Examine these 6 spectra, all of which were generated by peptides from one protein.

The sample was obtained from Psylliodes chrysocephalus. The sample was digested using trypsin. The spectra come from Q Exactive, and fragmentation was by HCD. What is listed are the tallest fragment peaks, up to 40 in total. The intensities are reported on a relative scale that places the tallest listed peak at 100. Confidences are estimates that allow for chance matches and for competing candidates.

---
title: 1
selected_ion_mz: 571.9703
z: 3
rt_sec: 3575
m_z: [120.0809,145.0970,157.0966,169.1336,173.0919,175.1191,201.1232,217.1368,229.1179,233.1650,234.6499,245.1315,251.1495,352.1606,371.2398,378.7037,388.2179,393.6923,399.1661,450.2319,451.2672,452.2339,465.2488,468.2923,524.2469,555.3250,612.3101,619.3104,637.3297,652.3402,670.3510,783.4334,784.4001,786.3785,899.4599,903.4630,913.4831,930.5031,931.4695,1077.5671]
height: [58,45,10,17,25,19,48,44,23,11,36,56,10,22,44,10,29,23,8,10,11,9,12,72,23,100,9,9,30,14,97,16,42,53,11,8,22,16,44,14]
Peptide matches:
  TADVHLFFIDSPPVR (confidence 0.99)
Identified fragments: imm F = 120.0809 | a2 = 145.0970 | b2 = 173.0919 | y1 = 175.1191 | ID-CO internal = 201.1232 | ID internal = 229.1179 | y4^2 = 234.6499 | HL internal = 251.1495 | DVH internal = 352.1606 | y3 = 371.2398 | y4-NH3 = 451.2672 | DVHL internal = 465.2488 | y4 = 468.2923 | b5 = 524.2469 | y5 = 555.3250 | b6 = 637.3297 | y6-H2O = 652.3402 | y6 = 670.3510 | y7 = 783.4334 | b7 = 784.4001 | y8-NH3 = 913.4831 | y8 = 930.5031 | b8 = 931.4695 | y9 = 1077.5671

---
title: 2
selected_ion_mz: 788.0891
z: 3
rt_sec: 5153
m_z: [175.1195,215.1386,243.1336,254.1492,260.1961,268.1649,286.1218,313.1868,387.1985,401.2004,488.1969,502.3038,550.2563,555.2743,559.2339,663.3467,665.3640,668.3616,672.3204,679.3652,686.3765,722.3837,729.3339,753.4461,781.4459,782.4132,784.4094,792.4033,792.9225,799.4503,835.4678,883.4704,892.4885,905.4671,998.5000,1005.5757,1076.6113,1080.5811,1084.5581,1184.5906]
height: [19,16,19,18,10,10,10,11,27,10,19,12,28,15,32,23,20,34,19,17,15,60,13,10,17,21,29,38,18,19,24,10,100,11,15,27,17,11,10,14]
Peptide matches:
  ASIEATLIPGMMAAIGLGYNQIK (confidence 0.99)
Identified fragments: TL internal = 215.1386 | IE internal = 243.1336 | b3-H2O = 254.1492 | y2 = 260.1961 | IPG internal = 268.1649 | PGM internal = 286.1218 | AAIG internal = 313.1868 | b4 = 401.2004 | PGMMA internal = 488.1969 | y4 = 502.3038 | b6-H2O = 555.2743 | PGMMAA internal = 559.2339 | y5 = 665.3640 | b7-H2O = 668.3616 | b7 = 686.3765 | y6 = 722.3837 | b8-H2O = 781.4459 | y15^2 = 782.4132 | b8 = 799.4503 | y7 = 835.4678 | y8 = 892.4885 | y9 = 1005.5757 | y10 = 1076.6113 | b11 = 1084.5581

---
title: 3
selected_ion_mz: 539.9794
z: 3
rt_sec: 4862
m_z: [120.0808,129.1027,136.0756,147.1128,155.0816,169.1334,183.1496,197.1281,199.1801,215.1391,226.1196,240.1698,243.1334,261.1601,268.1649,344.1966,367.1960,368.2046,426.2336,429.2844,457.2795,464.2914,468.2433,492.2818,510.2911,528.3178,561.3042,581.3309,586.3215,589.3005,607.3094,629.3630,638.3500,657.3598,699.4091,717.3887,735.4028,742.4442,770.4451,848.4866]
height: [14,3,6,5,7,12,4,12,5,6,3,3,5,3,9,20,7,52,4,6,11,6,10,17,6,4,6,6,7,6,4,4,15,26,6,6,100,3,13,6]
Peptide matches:
  ELAPVFIIPGLTGYK (confidence 0.99)
Identified fragments: imm F = 120.0808 | y1-H2O = 129.1027 | imm Y = 136.0756 | y1 = 147.1128 | PG internal = 155.0816 | PV-CO internal = 169.1334 | PV internal = 197.1281 | a2 = 215.1391 | b2 = 243.1334 | FI internal = 261.1601 | APV internal = 268.1649 | PVF internal = 344.1966 | y3 = 367.1960 | y7^2 = 368.2046 | PGLTG internal = 426.2336 | PVFI internal = 457.2795 | y4 = 468.2433 | b5-H2O = 492.2818 | b5 = 510.2911 | y5 = 581.3309 | PGLTGY internal = 589.3005 | a6 = 629.3630 | y6 = 638.3500 | b6 = 657.3598 | y7-H2O = 717.3887 | y7 = 735.4028 | a7 = 742.4442 | b7 = 770.4451 | y8 = 848.4866

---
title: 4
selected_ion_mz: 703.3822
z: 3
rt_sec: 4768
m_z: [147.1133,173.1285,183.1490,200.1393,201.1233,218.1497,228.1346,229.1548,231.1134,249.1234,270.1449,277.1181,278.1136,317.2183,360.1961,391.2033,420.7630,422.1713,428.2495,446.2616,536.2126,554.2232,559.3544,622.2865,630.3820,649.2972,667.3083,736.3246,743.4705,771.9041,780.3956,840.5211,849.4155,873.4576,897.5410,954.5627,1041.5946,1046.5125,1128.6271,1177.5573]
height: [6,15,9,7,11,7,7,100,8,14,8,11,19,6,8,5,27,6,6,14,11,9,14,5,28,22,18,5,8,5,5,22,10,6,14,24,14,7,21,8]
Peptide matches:
  EFYNIISISSGGPLAIEVAK (confidence 0.99)
Identified fragments: y1 = 147.1133 | y2-H2O = 200.1393 | y2-NH3 = 201.1233 | y2 = 218.1497 | NI internal = 228.1346 | a2 = 249.1234 | b2 = 277.1181 | YN internal = 278.1136 | y3 = 317.2183 | y8^2 = 420.7630 | b3-H2O = 422.1713 | y4-H2O = 428.2495 | y4 = 446.2616 | b4-H2O = 536.2126 | b4 = 554.2232 | y6 = 630.3820 | b5-H2O = 649.2972 | b5 = 667.3083 | y7 = 743.4705 | b6 = 780.3956 | y8 = 840.5211 | b7-H2O = 849.4155 | y9 = 897.5410 | y10 = 954.5627 | y11 = 1041.5946 | y12 = 1128.6271

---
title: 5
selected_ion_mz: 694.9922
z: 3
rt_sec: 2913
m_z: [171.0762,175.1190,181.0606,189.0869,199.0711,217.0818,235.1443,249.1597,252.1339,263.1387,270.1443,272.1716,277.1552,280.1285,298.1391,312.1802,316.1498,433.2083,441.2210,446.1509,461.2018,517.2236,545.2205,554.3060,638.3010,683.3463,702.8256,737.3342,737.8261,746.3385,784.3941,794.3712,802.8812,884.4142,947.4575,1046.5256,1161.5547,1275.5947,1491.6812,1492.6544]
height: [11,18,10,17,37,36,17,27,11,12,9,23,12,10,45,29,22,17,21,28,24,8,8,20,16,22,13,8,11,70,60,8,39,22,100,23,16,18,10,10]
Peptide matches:
  ESVYLSENDVYTELEHR (confidence 0.99)
Identified fragments: y1 = 175.1190 | a2 = 189.0869 | b2-H2O = 199.0711 | b2 = 217.0818 | VY-CO internal = 235.1443 | YL-CO internal = 249.1597 | VY internal = 263.1387 | YL internal = 277.1552 | b3-H2O = 298.1391 | y2 = 312.1802 | b3 = 316.1498 | y3 = 441.2210 | SEND internal = 446.1509 | b4-H2O = 461.2018 | y4 = 554.3060 | y10^2 = 638.3010 | y5 = 683.3463 | y11^2 = 702.8256 | y12-H2O^2 = 737.3342 | y12-NH3^2 = 737.8261 | y12^2 = 746.3385 | y6 = 784.3941 | y13-NH3^2 = 794.3712 | y13^2 = 802.8812 | y14^2 = 884.4142 | y7 = 947.4575 | y8 = 1046.5256 | y9 = 1161.5547 | y10 = 1275.5947 | y12 = 1491.6812

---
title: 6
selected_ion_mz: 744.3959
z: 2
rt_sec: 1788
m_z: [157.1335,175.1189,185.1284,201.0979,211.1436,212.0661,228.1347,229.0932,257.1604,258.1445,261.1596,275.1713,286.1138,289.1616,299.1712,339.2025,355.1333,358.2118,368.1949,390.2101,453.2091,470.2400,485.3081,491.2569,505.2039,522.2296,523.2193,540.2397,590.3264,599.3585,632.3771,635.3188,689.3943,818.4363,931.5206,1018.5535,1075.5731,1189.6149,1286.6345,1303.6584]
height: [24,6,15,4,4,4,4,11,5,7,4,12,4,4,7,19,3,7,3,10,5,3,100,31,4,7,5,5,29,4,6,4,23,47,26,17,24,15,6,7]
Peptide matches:
  ALNNGSIEVVTTNR (confidence 0.99)
Identified fragments: a2 = 157.1335 | y1 = 175.1189 | b2 = 185.1284 | NN-CO internal = 201.0979 | LN internal = 228.1347 | NN internal = 229.0932 | GSI internal = 258.1445 | NNG internal = 286.1138 | y2 = 289.1616 | b3 = 299.1712 | y3 = 390.2101 | b5-NH3 = 453.2091 | b5 = 470.2400 | y4 = 491.2569 | b6-NH3 = 540.2397 | y5 = 590.3264 | y6 = 689.3943 | y7 = 818.4363 | y8 = 931.5206 | y9 = 1018.5535 | y10 = 1075.5731 | y11 = 1189.6149 | y12-NH3 = 1286.6345 | y12 = 1303.6584

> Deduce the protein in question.
Uncharacterized protein (PSYICH_LOCUS14928, A0A9P0GMS7).